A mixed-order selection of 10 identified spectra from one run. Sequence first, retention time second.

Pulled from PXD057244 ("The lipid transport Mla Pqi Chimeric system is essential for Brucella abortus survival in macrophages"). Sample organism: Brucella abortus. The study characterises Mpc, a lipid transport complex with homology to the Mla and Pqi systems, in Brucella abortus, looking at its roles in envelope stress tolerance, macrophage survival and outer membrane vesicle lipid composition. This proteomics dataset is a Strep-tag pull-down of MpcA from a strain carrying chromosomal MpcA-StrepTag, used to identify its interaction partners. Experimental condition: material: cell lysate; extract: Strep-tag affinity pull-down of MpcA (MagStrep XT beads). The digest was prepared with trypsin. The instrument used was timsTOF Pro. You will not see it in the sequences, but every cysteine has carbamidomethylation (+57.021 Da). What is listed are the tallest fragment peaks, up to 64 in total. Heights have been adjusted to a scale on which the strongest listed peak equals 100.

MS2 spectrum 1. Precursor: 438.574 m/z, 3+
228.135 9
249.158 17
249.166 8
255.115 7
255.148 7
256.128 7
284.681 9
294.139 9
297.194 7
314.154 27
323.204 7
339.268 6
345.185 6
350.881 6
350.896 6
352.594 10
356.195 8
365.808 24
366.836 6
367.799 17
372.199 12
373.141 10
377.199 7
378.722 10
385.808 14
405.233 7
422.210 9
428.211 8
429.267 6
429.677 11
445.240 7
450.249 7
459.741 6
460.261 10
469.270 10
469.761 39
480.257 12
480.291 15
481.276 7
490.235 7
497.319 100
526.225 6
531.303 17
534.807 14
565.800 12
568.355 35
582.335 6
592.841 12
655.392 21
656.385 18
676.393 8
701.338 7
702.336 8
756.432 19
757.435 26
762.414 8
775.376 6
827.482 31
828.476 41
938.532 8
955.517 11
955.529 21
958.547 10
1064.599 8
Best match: MNIQATSAPKPR - almost certain, 99%
Explained peaks: 497.319 = y4, 469.761 = y9-NH3^2+, 568.355 = y5, 827.482 = y8, 955.529 = y9, 655.392 = y6, 756.432 = y7, 480.291 = y4-NH3, 534.807 = y10^2+, 378.722 = y7^2+, 469.270 = y9-H2O^2+, 284.681 = y5^2+, 249.166 = y4^2+, 297.194 = internal APK, 256.128 = internal SAP, 255.148 = y2-NH3, 405.233 = y8-H2O^2+, 323.204 = internal PKP
Elution time: 16.1 minutes

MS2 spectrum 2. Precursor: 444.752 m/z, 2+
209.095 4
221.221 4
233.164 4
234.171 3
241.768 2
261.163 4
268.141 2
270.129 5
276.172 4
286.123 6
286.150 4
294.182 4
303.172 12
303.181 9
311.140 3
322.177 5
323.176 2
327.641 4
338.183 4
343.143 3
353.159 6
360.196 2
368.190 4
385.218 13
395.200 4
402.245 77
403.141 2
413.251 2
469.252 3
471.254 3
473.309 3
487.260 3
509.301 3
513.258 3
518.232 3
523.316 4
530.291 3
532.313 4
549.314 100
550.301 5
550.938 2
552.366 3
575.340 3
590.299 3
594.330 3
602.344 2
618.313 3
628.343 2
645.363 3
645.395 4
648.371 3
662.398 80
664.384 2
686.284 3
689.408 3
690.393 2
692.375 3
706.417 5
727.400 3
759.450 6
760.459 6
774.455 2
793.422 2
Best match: EPLFVQR - almost certain, 99%
Explained peaks: 549.314 = y4, 662.398 = y5, 402.245 = y3, 385.218 = y3-NH3, 303.181 = y2, 759.450 = y6, 322.177 = b3-H2O, 286.150 = y2-NH3, 209.095 = b2-H2O, 487.260 = b4
Elution time: 24.8 minutes

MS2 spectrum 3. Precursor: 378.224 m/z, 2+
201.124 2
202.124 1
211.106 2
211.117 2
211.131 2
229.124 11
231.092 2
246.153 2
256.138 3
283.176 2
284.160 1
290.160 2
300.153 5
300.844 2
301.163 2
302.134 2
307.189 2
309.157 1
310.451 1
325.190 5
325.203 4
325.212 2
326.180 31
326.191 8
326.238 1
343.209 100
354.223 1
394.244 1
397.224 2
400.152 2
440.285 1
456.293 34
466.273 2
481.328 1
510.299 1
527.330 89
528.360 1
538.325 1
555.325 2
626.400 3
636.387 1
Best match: EVAIPAR - almost certain, 99%
Explained peaks: 343.209 = y3, 527.330 = y5, 456.293 = y4, 326.180 = y3-NH3, 300.153 = b3, 626.400 = y6, 211.106 = b2-H2O, 246.153 = y2, 201.124 = a2, 510.299 = b5
Elution time: 17.3 minutes

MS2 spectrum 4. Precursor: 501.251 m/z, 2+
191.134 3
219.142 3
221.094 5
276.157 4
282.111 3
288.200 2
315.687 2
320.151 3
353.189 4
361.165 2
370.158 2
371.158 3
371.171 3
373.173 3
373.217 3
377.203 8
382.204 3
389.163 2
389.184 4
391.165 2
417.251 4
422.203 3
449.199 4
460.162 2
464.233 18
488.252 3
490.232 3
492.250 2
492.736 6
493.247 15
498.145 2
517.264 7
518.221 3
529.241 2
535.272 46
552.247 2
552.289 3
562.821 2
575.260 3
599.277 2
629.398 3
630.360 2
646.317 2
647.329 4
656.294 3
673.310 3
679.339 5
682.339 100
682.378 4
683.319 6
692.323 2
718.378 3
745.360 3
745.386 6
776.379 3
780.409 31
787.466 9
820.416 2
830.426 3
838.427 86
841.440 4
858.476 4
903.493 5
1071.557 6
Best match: YGVFASTEK - almost certain, 99%
Explained peaks: 682.339 = y6, 838.427 = y8, 535.272 = y5, 464.233 = y4, 377.203 = y3, 517.264 = y5-H2O, 492.736 = precursor-NH3^2+, 221.094 = b2, 276.157 = y2, 382.204 = y7-H2O^2+, 389.163 = internal ASTE, 492.250 = precursor-H2O^2+, 820.416 = y8-H2O
Elution time: 21.4 minutes

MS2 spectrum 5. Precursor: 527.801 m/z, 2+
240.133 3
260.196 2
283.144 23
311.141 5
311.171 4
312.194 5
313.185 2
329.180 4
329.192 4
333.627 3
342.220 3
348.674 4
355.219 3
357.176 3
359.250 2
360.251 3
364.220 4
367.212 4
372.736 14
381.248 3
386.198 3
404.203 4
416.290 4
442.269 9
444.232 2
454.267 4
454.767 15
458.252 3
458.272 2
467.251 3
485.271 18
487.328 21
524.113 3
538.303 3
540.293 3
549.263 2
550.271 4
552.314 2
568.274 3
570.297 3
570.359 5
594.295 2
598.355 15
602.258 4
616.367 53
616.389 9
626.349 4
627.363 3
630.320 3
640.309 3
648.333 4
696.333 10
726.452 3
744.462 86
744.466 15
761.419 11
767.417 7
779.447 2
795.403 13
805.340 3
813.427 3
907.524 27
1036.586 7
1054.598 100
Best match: FYKEAGVLK - almost certain, 99%
Explained peaks: 1054.598 = precursor, 744.462 = y7, 616.367 = y6, 907.524 = y8, 283.144 = a2, 487.328 = y5, 598.355 = y6-H2O, 372.736 = y7^2+, 795.403 = b7, 696.333 = b6, 311.141 = b2, 416.290 = y4, 454.267 = y8^2+, 311.171 = internal KEA-H2O, 364.220 = y7-NH3^2+, 550.271 = b4-H2O, 329.180 = internal KEA, 348.674 = b6^2+, 568.274 = b4, 726.452 = y7-H2O, 357.176 = internal EAGV, 260.196 = y2
Elution time: 18.7 minutes

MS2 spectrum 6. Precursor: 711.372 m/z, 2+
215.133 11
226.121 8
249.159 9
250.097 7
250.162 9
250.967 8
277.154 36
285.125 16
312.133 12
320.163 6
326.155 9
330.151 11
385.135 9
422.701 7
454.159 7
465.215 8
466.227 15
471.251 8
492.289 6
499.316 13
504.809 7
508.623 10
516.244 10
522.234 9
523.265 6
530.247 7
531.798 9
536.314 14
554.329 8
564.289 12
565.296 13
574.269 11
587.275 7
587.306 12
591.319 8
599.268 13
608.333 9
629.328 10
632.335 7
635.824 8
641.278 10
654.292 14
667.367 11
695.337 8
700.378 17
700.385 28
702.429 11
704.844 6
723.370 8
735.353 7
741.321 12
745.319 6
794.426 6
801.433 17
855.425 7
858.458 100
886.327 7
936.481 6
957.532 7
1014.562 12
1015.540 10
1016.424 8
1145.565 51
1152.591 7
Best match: YLMGVGTPDDILK - almost certain, 99%
Explained peaks: 858.458 = y8, 1145.565 = y11, 277.154 = b2, 700.385 = y6, 801.433 = y7, 564.289 = b5, 1014.562 = y10, 249.159 = a2, 465.215 = b4, 957.532 = y9
Elution time: 40.9 minutes

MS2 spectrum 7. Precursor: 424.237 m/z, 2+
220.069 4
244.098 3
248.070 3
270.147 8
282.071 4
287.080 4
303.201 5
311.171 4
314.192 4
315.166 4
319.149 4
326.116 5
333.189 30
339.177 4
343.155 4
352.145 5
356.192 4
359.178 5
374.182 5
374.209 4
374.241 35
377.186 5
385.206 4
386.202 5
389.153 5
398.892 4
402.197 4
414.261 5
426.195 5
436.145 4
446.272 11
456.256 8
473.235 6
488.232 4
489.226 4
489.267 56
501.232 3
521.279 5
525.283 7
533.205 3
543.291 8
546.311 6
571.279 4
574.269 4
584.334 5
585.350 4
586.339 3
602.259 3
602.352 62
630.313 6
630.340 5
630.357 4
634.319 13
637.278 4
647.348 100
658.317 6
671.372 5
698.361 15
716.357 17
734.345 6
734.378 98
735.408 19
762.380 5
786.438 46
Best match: LSSNLASR - almost certain, 98%
Explained peaks: 647.348 = y6, 734.378 = y7, 333.189 = y3, 446.272 = y4, 270.147 = b3-H2O, 543.291 = y5-NH3, 630.313 = y6-NH3, 386.202 = internal SNLA, 359.178 = y7-NH3^2+, 402.197 = b4, 315.166 = internal SNL
Apparently also in the isolation window: SCIDAGVK (2+), giving 248.070 = b2, 303.201 = y3, 374.241 = y4, 489.267 = y5, 602.352 = y6, 762.380 = y7
Elution time: 12.7 minutes

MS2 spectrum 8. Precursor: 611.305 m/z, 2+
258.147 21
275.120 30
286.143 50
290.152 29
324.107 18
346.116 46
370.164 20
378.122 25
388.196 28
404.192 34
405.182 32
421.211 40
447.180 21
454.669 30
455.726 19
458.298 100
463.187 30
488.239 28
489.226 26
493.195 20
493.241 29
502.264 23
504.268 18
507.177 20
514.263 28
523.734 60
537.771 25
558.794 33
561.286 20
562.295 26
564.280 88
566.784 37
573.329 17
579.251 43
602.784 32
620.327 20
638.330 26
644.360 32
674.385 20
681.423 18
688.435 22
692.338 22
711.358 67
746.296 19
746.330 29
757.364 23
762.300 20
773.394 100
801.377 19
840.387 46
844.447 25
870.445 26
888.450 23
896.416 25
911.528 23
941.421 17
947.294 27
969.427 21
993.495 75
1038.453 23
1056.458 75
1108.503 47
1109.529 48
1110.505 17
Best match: LDGYEADPTIK - almost certain, 99%
Explained peaks: 773.394 = y7, 458.298 = y4, 993.495 = y9, 286.143 = b3, 1108.503 = y10, 602.784 = precursor-NH3^2+, 644.360 = y6, 488.239 = y9-H2O^2+, 258.147 = a3, 746.296 = b7-H2O, 573.329 = y5
Elution time: 23.1 minutes

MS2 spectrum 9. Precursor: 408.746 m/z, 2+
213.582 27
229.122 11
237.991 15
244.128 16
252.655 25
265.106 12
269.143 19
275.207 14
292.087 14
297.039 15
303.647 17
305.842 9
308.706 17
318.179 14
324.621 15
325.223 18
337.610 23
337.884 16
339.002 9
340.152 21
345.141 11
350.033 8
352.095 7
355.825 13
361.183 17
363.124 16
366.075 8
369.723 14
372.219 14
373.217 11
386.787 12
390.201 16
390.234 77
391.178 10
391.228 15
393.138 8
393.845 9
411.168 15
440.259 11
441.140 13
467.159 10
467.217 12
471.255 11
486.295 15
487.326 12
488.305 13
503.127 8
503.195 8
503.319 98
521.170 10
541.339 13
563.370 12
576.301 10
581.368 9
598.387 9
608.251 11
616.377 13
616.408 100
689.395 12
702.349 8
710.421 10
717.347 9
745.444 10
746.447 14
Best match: AEIIDKK - highly likely, 95%
Explained peaks: 616.408 = y5, 503.319 = y4, 390.234 = y3, 308.706 = y5^2+, 486.295 = y4-NH3, 275.207 = y2, 372.219 = y3-H2O, 745.444 = y6, 598.387 = y5-H2O
Elution time: 4.8 minutes

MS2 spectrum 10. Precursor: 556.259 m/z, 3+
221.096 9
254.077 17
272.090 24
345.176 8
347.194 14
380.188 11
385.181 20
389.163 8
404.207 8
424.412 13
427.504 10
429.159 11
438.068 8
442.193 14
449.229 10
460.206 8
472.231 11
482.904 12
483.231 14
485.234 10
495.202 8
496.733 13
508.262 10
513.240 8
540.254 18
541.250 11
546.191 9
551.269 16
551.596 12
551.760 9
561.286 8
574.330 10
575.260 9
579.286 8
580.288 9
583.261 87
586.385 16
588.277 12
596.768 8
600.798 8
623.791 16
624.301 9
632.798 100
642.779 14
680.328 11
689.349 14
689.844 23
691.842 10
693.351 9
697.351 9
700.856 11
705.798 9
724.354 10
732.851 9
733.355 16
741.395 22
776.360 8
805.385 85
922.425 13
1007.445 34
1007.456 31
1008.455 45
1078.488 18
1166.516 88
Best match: DSSLVSASDPEEM(ox)KR - almost certain, 99%
Explained peaks: 632.798 = y11^2+, 583.261 = y10^2+, 805.385 = y6, 1007.445 = y8, 272.090 = b3-H2O, 1078.488 = y9, 623.791 = y11-H2O^2+, 689.349 = y12^2+, 700.856 = y13-CH4SO^2+, 429.159 = internal SDPE, 680.328 = y12-H2O^2+, 724.354 = y13-NH3^2+, 732.851 = y13^2+, 561.286 = y4-H2O, 579.286 = y4, 600.798 = y11-CH4SO^2+, 776.360 = y14^2+, 345.176 = internal VSAS
Elution time: 20.9 minutes